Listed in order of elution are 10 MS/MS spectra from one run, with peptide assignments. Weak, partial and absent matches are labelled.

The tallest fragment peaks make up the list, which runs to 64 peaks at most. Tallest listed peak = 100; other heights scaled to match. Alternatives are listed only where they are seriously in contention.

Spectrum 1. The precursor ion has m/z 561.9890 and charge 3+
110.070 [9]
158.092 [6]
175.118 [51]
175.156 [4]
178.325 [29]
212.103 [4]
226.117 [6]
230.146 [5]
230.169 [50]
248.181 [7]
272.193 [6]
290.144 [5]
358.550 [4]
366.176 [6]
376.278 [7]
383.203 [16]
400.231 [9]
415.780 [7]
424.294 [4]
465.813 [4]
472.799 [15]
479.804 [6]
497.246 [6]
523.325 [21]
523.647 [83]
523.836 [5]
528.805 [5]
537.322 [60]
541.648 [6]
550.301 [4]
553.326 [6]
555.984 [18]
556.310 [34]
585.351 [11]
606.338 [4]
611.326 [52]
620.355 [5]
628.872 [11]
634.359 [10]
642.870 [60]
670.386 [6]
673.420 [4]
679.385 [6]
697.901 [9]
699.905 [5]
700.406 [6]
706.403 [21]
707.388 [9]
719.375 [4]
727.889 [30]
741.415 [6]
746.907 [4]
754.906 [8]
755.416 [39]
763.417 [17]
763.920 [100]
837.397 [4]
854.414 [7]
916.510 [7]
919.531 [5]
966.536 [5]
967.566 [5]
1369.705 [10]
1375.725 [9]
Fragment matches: [(175.118, "y1"), (400.231, "y3"), (611.326, "y5"), (854.414, "y7"), (606.338, "y8^2+"), (523.647, "y9^3+"), (415.780, "b3^2+"), (472.799, "b4^2+"), (537.322, "b5^2+"), (642.870, "b7^2+"), (755.416, "b9^2+"), (158.092, "y1-NH3"), (383.203, "y3-NH3"), (497.246, "y4-NH3"), (528.805, "b5-NH3^2+"), (634.359, "b7-NH3^2+"), (746.907, "b9-NH3^2+"), (555.984, "parent-H2O^3+"), (556.310, "parent-NH3^3+"), (212.103, "internal PN"), (226.117, "internal PQ"), (230.169, "cleaved tag")]
Likeliest peptide: DK(tmt)K(tmt)NEPNPQR
Certainty: almost certain
Species: Homo sapiens
Neutral mass: 1682.945 Da

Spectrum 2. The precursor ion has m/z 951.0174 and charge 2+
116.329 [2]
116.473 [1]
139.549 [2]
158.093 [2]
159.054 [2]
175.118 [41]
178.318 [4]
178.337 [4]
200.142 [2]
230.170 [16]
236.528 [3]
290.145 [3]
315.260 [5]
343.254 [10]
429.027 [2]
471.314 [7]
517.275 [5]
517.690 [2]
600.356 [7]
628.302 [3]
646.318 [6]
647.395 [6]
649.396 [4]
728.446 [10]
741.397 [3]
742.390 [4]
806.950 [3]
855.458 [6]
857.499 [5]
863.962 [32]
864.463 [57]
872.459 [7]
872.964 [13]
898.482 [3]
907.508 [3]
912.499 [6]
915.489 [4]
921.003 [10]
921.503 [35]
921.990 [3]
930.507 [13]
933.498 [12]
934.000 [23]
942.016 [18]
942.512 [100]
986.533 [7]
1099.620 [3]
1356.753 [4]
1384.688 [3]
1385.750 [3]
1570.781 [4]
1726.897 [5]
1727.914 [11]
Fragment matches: [(175.118, "y1"), (290.145, "y2"), (517.275, "y4"), (646.318, "y5"), (915.489, "y7"), (728.446, "b4"), (857.499, "b5"), (986.533, "b6"), (1099.620, "b7"), (1726.897, "b12"), (863.962, "b12^2+"), (158.093, "y1-NH3"), (628.302, "y5-H2O"), (898.482, "y7-NH3"), (855.458, "b12-NH3^2+"), (942.016, "parent-H2O^2+"), (942.512, "parent-NH3^2+"), (230.170, "cleaved tag"), (864.463, "b12^2+ isotope")]
Likeliest peptide: LQEK(tmt)EELRELNDR
Certainty: almost certain
Neutral mass: 1900.020 Da

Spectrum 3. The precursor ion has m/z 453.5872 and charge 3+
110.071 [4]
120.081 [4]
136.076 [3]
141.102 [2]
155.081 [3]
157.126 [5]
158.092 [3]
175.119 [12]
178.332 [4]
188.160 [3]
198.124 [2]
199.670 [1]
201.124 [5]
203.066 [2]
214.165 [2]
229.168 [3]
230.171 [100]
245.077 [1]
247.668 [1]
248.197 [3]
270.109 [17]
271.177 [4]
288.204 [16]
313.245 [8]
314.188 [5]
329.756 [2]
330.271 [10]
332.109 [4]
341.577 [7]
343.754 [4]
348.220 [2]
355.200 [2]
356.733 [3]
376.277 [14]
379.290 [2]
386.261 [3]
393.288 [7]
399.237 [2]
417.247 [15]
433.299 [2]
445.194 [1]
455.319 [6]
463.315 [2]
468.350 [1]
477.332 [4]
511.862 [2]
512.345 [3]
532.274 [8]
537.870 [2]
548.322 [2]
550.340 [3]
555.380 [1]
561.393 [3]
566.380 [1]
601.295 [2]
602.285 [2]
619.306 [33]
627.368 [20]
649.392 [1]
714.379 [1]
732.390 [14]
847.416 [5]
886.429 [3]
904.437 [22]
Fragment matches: [(175.119, "y1"), (288.204, "y2"), (417.247, "y3"), (532.274, "y4"), (619.306, "y5"), (732.390, "y6"), (847.416, "y7"), (904.437, "y8"), (455.319, "b2"), (512.345, "b3"), (627.368, "b4"), (314.188, "b4^2+"), (158.092, "y1-NH3"), (271.177, "y2-NH3"), (399.237, "y3-H2O"), (601.295, "y5-H2O"), (602.285, "y5-NH3"), (714.379, "y6-H2O"), (886.429, "y8-H2O"), (247.668, "b3-H2O^2+"), (330.271, "a1"), (155.081, "internal PG"), (201.124, "internal LS"), (203.066, "internal SD"), (245.077, "internal DE"), (270.109, "internal PGD"), (332.109, "internal SDE"), (445.194, "internal LSDE"), (230.171, "cleaved tag")]
Likeliest peptide: K(tmt)PGDLSDELR
Certainty: highly likely
Runners-up: (tmt)-KPGDLSDELR [less likely]
These differ only in where the modification sits.
Species: Homo sapiens
Neutral mass: 1357.740 Da

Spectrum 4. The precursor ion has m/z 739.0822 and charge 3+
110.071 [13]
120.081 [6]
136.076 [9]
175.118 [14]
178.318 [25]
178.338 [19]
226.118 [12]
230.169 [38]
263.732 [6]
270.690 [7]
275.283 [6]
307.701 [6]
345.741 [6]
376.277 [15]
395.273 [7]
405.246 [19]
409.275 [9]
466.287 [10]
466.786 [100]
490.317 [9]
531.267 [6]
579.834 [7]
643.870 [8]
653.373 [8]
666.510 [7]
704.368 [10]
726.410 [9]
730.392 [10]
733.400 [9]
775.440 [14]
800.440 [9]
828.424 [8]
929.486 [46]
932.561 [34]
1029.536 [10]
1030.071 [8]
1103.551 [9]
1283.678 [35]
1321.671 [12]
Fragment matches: [(175.118, "y1"), (704.368, "y6"), (800.440, "b5"), (929.486, "b6"), (643.870, "b7^2+"), (733.400, "parent-NH3^3+"), (230.169, "cleaved tag")]
Likeliest peptide: K(tmt)MVDPEK(tmt)PQLGMIDR
Certainty: about even
Runners-up: (tmt)-KMVDPEK(tmt)PQLGMIDR [less likely]
These differ only in where the modification sits.
Neutral mass: 2214.225 Da

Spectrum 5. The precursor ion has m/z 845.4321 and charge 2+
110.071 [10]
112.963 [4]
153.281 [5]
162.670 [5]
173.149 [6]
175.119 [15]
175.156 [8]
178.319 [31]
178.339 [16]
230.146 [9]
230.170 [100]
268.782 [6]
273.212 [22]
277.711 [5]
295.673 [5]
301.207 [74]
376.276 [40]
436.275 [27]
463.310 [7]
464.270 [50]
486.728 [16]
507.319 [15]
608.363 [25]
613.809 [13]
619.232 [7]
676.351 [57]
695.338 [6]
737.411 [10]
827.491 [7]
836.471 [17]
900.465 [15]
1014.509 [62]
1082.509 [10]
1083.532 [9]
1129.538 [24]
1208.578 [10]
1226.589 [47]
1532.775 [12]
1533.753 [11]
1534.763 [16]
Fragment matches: [(376.276, "y1"), (507.319, "y2"), (608.363, "y3"), (737.411, "y4"), (900.465, "y5"), (1014.509, "y6"), (1129.538, "y7"), (1226.589, "y8"), (613.809, "y8^2+"), (695.338, "y9^2+"), (301.207, "b1"), (464.270, "b2"), (676.351, "b4"), (1082.509, "b7"), (1208.578, "y8-H2O"), (273.212, "a1"), (436.275, "a2"), (619.232, "internal PN(deam)NYE"), (230.170, "cleaved tag")]
Likeliest peptide: (tmt)-AYPN(deam)NYETMK(tmt)
Certainty: almost certain
Species: Homo sapiens
Neutral mass: 1688.850 Da

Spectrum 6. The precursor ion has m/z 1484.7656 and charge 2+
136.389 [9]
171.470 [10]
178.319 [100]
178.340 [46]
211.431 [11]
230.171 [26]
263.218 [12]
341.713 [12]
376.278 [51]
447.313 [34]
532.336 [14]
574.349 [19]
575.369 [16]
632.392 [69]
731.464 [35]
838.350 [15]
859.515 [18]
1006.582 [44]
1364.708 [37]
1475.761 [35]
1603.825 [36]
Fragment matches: [(376.278, "y1"), (447.313, "y2"), (575.369, "y3"), (632.392, "y4"), (731.464, "y5"), (859.515, "y6"), (1006.582, "y7"), (1364.708, "y10"), (574.349, "b3"), (1603.825, "b12"), (1475.761, "parent-NH3^2+"), (230.171, "cleaved tag")]
Likeliest peptide: (tmt)-TSRPENAIIYNN(deam)NEDFQVGQAK(tmt) via the M+1 peak
Certainty: highly likely
Species: Homo sapiens
Neutral mass: 2967.517 Da (M+1 peak)

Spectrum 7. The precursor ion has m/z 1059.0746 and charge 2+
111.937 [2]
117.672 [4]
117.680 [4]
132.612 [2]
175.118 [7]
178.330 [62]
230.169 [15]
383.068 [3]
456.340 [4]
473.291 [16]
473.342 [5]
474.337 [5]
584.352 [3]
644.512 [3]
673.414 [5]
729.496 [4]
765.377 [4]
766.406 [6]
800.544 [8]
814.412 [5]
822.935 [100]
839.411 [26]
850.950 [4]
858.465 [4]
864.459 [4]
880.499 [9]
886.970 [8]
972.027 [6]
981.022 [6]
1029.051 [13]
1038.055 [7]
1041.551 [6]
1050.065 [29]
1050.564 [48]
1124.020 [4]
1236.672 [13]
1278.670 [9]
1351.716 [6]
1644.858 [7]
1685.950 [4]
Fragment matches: [(175.118, "y1"), (880.499, "y8"), (1236.672, "y11"), (1351.716, "y12"), (473.291, "b2"), (766.406, "b10^2+"), (1644.858, "b11"), (822.935, "b11^2+"), (858.465, "b12^2+"), (886.970, "b13^2+"), (972.027, "b15^2+"), (864.459, "b5-NH3"), (814.412, "b11-NH3^2+"), (1050.065, "parent-H2O^2+"), (1050.564, "parent-NH3^2+"), (230.169, "cleaved tag")]
Likeliest peptide: (tmt)-KDHRDNLEFFLAGIGR
Certainty: highly likely
Species: Homo sapiens
Neutral mass: 2116.135 Da

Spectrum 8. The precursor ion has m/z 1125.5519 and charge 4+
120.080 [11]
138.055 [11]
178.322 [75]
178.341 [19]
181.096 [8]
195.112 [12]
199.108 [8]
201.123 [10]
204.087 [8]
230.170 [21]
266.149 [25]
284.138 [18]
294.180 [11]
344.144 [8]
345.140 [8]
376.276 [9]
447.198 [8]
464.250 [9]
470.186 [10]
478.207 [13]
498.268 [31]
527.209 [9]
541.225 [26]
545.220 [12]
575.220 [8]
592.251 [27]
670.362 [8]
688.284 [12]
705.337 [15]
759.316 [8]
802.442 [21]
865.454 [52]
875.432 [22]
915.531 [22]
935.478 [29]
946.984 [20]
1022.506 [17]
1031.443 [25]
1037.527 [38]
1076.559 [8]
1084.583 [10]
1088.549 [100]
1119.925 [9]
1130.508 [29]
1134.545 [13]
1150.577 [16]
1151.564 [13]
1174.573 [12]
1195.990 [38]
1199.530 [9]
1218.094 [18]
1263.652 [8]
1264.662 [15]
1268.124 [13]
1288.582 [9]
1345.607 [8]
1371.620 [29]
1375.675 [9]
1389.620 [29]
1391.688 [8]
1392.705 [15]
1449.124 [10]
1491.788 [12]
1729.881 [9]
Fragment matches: [(498.268, "y4"), (1729.881, "y11"), (865.454, "y11^2+"), (946.984, "y12^2+"), (1088.549, "y14^2+"), (1174.573, "y16^2+"), (1218.094, "y17^2+"), (1037.527, "y24^3+"), (344.144, "b3"), (1031.443, "b10"), (1130.508, "b11"), (1288.582, "b13"), (1389.620, "b14"), (1199.530, "b12-H2O"), (1371.620, "b14-H2O"), (201.123, "a2"), (266.149, "internal PPA"), (464.250, "internal PPAPT"), (120.080, "immonium F"), (230.170, "cleaved tag")]
Likeliest peptide: DLDFSTSHGAVSATPPAPTLVSGDPWYPWYNWK(tmt)QPPER
Certainty: highly likely
Species: Homo sapiens
Neutral mass: 4498.178 Da

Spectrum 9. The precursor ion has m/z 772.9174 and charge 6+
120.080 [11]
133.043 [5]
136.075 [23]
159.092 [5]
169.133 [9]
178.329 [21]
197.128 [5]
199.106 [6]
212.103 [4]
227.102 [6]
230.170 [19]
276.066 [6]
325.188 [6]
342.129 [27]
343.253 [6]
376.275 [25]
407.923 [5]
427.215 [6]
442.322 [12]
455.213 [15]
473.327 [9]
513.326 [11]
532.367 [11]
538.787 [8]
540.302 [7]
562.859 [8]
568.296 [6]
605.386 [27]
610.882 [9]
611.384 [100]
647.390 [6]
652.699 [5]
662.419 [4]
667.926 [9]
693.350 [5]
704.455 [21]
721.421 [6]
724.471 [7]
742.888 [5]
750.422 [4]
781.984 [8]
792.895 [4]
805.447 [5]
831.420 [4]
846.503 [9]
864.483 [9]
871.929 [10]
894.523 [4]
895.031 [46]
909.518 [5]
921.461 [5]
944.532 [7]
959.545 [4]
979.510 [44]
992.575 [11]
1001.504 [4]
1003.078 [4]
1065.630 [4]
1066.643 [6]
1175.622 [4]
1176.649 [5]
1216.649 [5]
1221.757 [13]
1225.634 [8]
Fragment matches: [(376.275, "y1"), (513.326, "y4^2+"), (562.859, "y5^2+"), (1221.757, "y6"), (611.384, "y6^2+"), (407.923, "y6^3+"), (667.926, "y7^2+"), (724.471, "y8^2+"), (781.984, "y9^2+"), (846.503, "y10^2+"), (895.031, "y11^2+"), (343.253, "b1"), (442.322, "b2"), (605.386, "b3"), (704.455, "b4"), (864.483, "b5"), (979.510, "b6"), (1175.622, "b8"), (909.518, "b12^2+"), (169.133, "internal PV-CO"), (197.128, "internal PV"), (199.106, "internal PE-CO"), (227.102, "internal PE"), (276.066, "internal C(cam)D"), (342.129, "internal PED"), (455.213, "internal PEDL"), (568.296, "internal PEDLL"), (133.043, "immonium C(cam)"), (136.075, "immonium Y"), (159.092, "immonium W"), (230.170, "cleaved tag")]
Likeliest peptide: (tmt)-LVYVC(cam)DPVLGDK(tmt)WDGEGSMYVPEDLLPVYK(tmt)EK(tmt) via the M+2 peak
Certainty: almost certain
Species: Homo sapiens
Neutral mass: 4631.461 Da (M+2 peak)

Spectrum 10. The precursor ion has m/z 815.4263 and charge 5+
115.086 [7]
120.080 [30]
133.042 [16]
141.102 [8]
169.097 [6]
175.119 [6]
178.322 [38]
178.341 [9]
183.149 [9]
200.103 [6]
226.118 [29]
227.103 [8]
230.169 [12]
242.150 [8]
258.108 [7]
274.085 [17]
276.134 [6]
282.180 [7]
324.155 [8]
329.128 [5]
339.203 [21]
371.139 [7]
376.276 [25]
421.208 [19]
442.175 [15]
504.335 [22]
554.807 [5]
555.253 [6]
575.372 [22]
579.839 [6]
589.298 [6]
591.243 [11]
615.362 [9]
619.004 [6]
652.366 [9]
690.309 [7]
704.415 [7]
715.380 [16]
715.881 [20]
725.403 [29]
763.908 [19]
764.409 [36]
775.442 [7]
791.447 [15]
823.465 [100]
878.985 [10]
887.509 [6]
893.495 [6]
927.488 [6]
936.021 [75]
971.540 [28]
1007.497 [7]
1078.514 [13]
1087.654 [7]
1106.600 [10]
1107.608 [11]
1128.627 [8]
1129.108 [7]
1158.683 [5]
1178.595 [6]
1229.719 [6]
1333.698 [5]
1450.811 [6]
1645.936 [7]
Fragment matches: [(175.119, "y1"), (1087.654, "y8"), (1158.683, "y9"), (579.839, "y9^2+"), (1229.719, "y10"), (615.362, "y10^2+"), (725.403, "y12^2+"), (1645.936, "y14"), (823.465, "y14^2+"), (936.021, "y16^2+"), (971.540, "y17^2+"), (1128.627, "y20^2+"), (591.243, "b5"), (690.309, "b6"), (1007.497, "b9"), (1078.514, "b10"), (878.985, "y15-NH3^2+"), (141.102, "internal AP-CO"), (169.097, "internal AP"), (200.103, "internal AQ"), (226.118, "internal PQ"), (242.150, "internal GLA"), (258.108, "internal QE"), (276.134, "internal FQ"), (282.180, "internal IAP"), (120.080, "immonium F"), (230.169, "cleaved tag")]
Likeliest peptide: DAFQEVFGLAVVVGEAGQSNIAPQPVGYAAGLK(tmt)GAQER
Certainty: highly likely
Species: Homo sapiens
Neutral mass: 4072.095 Da

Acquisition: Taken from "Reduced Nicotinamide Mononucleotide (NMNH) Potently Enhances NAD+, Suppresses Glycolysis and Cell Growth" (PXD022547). Sample organism: Homo sapiens. Experimental condition: material: cultured cells. The enzyme used for digestion was trypsin. Instrument: Orbitrap Fusion Lumos; fragmentation: HCD.